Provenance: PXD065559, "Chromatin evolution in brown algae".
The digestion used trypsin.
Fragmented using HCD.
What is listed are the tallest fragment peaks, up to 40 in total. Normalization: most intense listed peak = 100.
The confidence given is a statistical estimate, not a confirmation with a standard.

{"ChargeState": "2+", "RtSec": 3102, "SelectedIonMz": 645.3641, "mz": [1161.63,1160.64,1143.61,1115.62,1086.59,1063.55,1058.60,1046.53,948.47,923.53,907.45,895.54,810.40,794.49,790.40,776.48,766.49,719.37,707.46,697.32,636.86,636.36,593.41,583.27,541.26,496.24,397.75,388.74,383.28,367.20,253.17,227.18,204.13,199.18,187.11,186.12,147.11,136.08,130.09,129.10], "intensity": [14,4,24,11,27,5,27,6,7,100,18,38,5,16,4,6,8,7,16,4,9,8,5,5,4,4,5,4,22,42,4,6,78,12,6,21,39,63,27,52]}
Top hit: ILRPLNSEYGK
Probability correct: 99%
Molecular formula: C58H96N16O17
Precursor mass error: -0.2 ppm
Bonds covered: 9 of 10
Peptide ends: one end was not made by the enzyme
Interpreted peaks: 147.11 (y1), 204.13 (y2), 367.20 (y3), 496.24 (y4), 583.27 (y5), 697.32 (y6), 810.40 (y7), 907.45 (y8), 1063.55 (y9), 227.18 (b2), 383.28 (b3), 593.41 (b5), 707.46 (b6), 794.49 (b7), 397.75 (b7^2), 923.53 (b8), 1086.59 (b9), 1143.61 (b10), 129.10 (y1-H2O), 130.09 (y1-NH3), 186.12 (y2-H2O), 187.11 (y2-NH3), 1046.53 (y9-NH3), 776.48 (b7-H2O), 388.74 (b7-H2O^2), 199.18 (a2), 766.49 (a7), 895.54 (a8), 1058.60 (a9), 1115.62 (a10), 636.36 (prec-H2O^2), 636.86 (prec-NH3^2), 541.26 (PLNSE internal), 136.08 (Y immonium)